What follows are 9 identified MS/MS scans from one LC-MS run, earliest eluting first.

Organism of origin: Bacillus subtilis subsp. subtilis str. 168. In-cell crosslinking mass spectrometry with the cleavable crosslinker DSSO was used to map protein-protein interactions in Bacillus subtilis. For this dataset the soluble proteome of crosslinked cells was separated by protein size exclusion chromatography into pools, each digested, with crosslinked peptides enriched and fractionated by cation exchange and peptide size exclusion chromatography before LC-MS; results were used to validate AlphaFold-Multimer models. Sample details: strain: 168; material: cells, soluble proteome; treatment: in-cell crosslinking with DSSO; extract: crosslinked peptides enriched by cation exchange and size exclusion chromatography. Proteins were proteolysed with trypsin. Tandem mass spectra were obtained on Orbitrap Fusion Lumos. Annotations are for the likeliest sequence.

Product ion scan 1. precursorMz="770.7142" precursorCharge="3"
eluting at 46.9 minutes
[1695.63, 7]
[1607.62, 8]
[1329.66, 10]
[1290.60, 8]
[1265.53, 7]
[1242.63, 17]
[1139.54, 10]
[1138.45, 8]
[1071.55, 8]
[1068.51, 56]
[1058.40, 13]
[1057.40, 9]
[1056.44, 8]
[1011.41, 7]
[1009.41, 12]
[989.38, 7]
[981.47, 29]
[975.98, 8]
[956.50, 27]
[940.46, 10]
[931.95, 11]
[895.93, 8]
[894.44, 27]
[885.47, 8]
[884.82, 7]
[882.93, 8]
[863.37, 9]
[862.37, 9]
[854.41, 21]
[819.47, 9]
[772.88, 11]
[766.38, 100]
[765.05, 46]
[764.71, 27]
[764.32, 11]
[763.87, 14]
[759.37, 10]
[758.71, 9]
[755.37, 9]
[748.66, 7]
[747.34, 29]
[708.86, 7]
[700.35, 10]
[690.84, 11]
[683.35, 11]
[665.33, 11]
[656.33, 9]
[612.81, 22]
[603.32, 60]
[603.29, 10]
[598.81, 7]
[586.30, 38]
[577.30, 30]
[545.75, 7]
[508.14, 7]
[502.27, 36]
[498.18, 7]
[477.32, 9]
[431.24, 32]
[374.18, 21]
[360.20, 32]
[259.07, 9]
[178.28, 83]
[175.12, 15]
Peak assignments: 766.38 (y8); 603.32 (y7); 1068.51 (y11); 765.05 (precursor-NH3^3); 586.30 (b10^2); 502.27 (y6); 431.24 (y5); 360.20 (y4); 577.30 (b10-H2O^2); 981.47 (y10); 764.71 (precursor-H2O^3); 956.50 (b8); 894.44 (y9); 612.81 (b11-H2O^2); 854.41 (b15^2); 1242.63 (b11); 175.12 (y1); 763.87 (b14-H2O^2); 772.88 (b14^2); 665.33 (b12^2); 1329.66 (b12); 1139.54 (y12); 940.46 (b17^2); 656.33 (b12-H2O^2); 477.32 (b4); 895.93 (b16-H2O^2); 885.47 (b7); 975.98 (b18^2)
Shortlist: {"ILHIC[+71.0371]SFANTASSQYTAAGAGR": "90%"}

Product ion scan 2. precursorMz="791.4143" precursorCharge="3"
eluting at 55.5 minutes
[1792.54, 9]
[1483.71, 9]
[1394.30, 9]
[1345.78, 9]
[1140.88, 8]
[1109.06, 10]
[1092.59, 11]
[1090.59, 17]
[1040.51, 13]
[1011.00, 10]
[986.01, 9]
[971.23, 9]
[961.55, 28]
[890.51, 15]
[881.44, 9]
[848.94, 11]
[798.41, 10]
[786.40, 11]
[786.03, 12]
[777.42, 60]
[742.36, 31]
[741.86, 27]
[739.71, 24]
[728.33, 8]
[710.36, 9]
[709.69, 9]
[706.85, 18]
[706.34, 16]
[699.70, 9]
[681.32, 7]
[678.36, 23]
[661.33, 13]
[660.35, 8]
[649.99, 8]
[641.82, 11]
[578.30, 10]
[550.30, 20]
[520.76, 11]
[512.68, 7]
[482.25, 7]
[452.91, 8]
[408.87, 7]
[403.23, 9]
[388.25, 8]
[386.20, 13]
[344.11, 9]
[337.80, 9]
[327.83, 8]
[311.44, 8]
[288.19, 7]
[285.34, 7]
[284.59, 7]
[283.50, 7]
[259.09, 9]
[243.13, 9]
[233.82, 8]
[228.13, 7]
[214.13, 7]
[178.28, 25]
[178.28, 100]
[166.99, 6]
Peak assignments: 777.42 (y6); 742.36 (b13^2 isotope); 961.55 (y8); 741.86 (b13^2); 678.36 (y5); 550.30 (y4); 706.85 (b12^2 isotope); 1090.59 (y9); 706.34 (b12^2); 890.51 (y7); 386.20 (y3-NH3); 661.33 (y5-NH3); 1040.51 (b9); 786.40 (y13-H2O^2); 641.82 (b11^2); 520.76 (b9^2); 798.41 (b14^2); 403.23 (y3)
Shortlist: {"KNAVQNQEQLEEAIVQFQQK": "90%"}

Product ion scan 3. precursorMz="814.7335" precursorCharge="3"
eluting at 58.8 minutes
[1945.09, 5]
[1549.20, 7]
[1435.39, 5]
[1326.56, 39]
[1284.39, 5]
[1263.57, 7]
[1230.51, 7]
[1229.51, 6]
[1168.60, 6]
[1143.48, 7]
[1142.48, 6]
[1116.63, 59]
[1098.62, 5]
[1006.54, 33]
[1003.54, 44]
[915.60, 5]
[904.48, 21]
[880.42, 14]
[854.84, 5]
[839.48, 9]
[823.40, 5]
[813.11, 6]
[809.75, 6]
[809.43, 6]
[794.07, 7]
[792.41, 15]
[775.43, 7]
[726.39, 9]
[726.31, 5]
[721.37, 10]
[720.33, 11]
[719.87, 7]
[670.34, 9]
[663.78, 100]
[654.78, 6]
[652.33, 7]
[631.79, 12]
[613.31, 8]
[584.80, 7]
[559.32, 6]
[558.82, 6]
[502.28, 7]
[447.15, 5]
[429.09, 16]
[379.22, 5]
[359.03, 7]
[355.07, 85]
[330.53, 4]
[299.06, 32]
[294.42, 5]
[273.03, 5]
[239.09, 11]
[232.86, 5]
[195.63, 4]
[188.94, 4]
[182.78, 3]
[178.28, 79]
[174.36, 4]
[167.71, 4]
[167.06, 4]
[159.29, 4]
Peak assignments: 663.78 (y12^2); 1116.63 (b10); 1003.54 (b9); 1326.56 (y12); 904.48 (b8); 880.42 (y8); 631.79 (y12-CH4SO^2); 720.33 (y13^2); 1230.51 (y11 isotope); 775.43 (b7); 502.28 (b9^2); 652.33 (y5); 1143.48 (y10 isotope); 559.32 (b10^2 isotope); 654.78 (y12-H2O^2); 558.82 (b10^2); 1142.48 (y10); 1229.51 (y11); 379.22 (b7-H2O^2); 1098.62 (b10-H2O); 447.15 (internal PSDM(ox)); 823.40 (y7)
Shortlist: {"KSPFTTIEVLPSDM(ox)GGNYDNLK": "90%"}

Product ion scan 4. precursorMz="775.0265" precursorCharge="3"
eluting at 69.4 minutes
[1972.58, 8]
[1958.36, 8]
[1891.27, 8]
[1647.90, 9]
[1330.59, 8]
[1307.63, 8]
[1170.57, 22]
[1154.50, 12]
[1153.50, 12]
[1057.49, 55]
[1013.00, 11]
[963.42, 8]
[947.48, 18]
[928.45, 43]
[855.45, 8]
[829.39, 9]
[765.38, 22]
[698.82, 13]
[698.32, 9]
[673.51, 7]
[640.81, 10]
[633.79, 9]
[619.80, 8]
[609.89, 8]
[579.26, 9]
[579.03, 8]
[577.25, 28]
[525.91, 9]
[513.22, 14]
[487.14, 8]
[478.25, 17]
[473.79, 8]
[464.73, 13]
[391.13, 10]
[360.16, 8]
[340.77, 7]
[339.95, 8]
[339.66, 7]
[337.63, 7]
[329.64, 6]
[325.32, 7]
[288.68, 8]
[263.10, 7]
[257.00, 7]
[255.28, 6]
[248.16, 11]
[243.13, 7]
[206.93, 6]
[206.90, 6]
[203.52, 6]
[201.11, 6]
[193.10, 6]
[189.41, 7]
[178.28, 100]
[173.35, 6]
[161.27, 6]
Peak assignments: 1057.49 (y8); 928.45 (y7); 577.25 (b9^2); 1170.57 (y9); 765.38 (y6); 478.25 (y4); 513.22 (b8^2); 464.73 (y7^2); 698.82 (y11-NH3^2); 1154.50 (b9 isotope); 1153.50 (b9); 248.16 (y2); 640.81 (y10-H2O^2); 391.13 (internal C[+71.0371]ES); 633.79 (b10^2); 698.32 (b11^2); 579.26 (b4); 829.39 (y13^2); 360.16 (internal PFD); 243.13 (internal LE); 263.10 (internal FD)
Shortlist: {"FKC[+71.0371]ESPFDQLEYC[+71.0371]LTETK": "90%"}

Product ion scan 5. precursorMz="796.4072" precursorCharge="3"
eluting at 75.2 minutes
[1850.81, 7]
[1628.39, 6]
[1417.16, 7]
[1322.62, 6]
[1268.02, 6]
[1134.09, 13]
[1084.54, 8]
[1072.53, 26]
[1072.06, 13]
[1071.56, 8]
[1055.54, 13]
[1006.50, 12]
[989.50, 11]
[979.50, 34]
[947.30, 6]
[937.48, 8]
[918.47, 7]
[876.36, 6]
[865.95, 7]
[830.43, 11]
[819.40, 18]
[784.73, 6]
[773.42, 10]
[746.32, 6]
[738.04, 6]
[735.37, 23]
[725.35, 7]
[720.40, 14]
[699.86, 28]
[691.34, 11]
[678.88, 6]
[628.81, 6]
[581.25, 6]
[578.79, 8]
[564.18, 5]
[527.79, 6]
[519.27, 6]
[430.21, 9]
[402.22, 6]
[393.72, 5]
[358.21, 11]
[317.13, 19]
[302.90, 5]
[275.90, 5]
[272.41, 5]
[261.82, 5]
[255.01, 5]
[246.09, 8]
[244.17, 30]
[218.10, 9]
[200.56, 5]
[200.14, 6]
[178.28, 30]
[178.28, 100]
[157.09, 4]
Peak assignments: 979.50 (y18^2); 244.17 (y2); 699.86 (b13^2); 1072.53 (b20^2); 735.37 (b14^2); 317.13 (b3); 819.40 (y7); 1072.06 (y20^2 isotope); 1006.50 (b19-H2O^2); 358.21 (y3); 989.50 (y9); 691.34 (y6); 430.21 (b4); 218.10 (a2); 578.79 (b11^2); 246.09 (b2); 1071.56 (y20^2); 918.47 (y8); 402.22 (a4)
Shortlist: {"C[+71.0371]AAIDLAGRDVLEAVQM[+15.9949]SVNPK": "90%"}

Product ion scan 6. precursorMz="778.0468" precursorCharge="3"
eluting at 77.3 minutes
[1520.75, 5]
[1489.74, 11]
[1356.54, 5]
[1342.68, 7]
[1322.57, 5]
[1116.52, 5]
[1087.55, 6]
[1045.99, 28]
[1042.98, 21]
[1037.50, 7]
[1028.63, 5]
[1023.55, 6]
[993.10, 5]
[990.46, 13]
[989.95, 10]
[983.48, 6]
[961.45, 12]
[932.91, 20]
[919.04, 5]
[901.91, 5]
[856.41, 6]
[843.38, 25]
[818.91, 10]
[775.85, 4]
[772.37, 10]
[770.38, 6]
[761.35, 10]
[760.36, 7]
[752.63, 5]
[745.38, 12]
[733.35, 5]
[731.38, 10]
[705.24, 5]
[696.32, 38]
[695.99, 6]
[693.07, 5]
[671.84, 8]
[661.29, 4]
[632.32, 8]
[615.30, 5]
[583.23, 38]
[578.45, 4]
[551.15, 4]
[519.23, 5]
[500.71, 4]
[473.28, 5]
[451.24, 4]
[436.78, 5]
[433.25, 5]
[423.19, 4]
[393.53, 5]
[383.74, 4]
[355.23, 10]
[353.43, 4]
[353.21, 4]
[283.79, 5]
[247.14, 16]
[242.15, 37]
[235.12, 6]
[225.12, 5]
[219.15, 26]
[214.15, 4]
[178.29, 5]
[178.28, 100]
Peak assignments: 696.32 (y5); 583.23 (y4); 242.15 (b2); 1045.99 (y17^2); 843.38 (y6); 932.91 (y15^2); 990.46 (y7); 745.38 (b13^2); 1489.74 (b13); 818.91 (b14^2); 772.37 (precursor-NH3^3); 355.23 (b3); 632.32 (y5-CH4SO); 671.84 (b12^2); 1342.68 (b12); 983.48 (y8-CH4SO); 235.12 (internal PH); 519.23 (y4-CH4SO); 433.25 (b7^2); 225.12 (b2-NH3); 214.15 (a2)
Shortlist: {"LQILPHYFGTDGFFIC[+71.0371]SM[+15.9949]R": "90%"}

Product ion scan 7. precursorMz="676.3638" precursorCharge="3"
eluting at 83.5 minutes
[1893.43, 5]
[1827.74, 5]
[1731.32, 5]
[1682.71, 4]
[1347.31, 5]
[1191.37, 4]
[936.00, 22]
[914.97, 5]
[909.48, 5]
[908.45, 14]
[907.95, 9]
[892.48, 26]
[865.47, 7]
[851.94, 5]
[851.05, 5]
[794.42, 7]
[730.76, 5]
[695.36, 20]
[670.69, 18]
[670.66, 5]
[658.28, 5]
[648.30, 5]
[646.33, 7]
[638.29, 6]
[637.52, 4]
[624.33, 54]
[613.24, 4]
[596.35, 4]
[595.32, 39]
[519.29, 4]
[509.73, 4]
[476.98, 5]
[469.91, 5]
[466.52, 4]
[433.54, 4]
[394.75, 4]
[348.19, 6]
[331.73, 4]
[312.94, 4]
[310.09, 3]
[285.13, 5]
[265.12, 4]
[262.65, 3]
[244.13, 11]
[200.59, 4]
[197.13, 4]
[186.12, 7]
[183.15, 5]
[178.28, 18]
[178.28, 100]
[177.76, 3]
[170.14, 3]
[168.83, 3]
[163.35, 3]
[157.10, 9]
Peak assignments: 624.33 (y16^3); 595.32 (y15^3); 892.48 (y15^2); 936.00 (y16^2); 695.36 (y5); 670.69 (precursor-NH3^3); 244.13 (b3); 157.10 (b2); 865.47 (y7); 794.42 (y13^2); 348.19 (y5^2)
Shortlist: {"GVSPVEGLYFIGLPWQHK": "90%"}

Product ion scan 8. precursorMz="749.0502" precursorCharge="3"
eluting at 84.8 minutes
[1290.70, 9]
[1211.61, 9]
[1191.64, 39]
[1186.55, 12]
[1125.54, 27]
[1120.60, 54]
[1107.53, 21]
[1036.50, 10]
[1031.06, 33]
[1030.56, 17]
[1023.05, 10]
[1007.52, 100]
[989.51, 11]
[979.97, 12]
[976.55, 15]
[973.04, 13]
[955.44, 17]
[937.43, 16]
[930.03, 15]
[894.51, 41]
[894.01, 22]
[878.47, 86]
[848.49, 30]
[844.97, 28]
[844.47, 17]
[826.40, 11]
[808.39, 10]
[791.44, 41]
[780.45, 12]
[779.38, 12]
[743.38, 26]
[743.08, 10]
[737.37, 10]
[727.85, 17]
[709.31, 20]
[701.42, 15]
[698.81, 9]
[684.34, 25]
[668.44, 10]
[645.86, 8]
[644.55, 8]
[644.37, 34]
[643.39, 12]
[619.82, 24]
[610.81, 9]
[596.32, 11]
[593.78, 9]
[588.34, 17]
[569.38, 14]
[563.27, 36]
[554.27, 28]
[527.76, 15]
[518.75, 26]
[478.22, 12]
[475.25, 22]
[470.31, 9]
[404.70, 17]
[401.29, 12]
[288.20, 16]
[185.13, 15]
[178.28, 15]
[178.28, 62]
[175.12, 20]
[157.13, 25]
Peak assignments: 1007.52 (y8); 878.47 (y7); 1120.60 (y9); 791.44 (y6); 1191.64 (y10); 563.27 (b10^2); 644.37 (y5); 554.27 (b10-H2O^2); 1125.54 (b10); 518.75 (b9-H2O^2); 743.38 (precursor-NH3^3); 157.13 (internal AI-CO); 684.34 (b12^2); 619.82 (b11^2); 1107.53 (b10-H2O); 175.12 (y1); 709.31 (b6-H2O); 955.44 (b8); 404.70 (b7-H2O^2); 727.85 (b13^2); 288.20 (y2); 937.43 (b8-H2O); 527.76 (b9^2); 185.13 (internal AI); 478.22 (b8^2); 401.29 (y3); 826.40 (b7); 596.32 (y10^2); 989.51 (y8-H2O); 1036.50 (b9-H2O); 808.39 (b7-H2O); 1290.70 (y11); 610.81 (b11-H2O^2); 645.86 (y11^2)
Shortlist: {"EPKDEQVEVAIESFNELLR": "99%"}

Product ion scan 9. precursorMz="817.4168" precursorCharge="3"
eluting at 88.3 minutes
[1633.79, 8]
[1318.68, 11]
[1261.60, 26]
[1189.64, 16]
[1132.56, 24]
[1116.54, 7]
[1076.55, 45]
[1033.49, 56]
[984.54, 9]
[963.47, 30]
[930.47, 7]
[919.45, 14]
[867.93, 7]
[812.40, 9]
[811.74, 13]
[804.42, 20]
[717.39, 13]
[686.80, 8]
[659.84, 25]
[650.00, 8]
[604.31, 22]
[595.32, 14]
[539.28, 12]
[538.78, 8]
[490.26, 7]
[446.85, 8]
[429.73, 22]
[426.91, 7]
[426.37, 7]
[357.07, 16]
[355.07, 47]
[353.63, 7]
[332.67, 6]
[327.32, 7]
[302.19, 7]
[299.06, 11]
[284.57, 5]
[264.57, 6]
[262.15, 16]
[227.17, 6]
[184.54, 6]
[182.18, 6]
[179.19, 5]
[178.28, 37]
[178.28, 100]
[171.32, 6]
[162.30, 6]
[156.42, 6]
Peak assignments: 1033.49 (y9); 1076.55 (b9); 963.47 (b8); 1261.60 (y11); 659.84 (b11^2); 1132.56 (y10); 604.31 (y5); 804.42 (y7); 262.15 (y2); 1189.64 (b10); 919.45 (y8); 595.32 (b10^2); 811.74 (precursor-NH3^3); 717.39 (y6); 1318.68 (b11); 538.78 (b9^2); 490.26 (y4); 227.17 (internal LL)
Shortlist: {"RGELVSC[+71.0371]FLLEVNDSLNDISR": "90%"}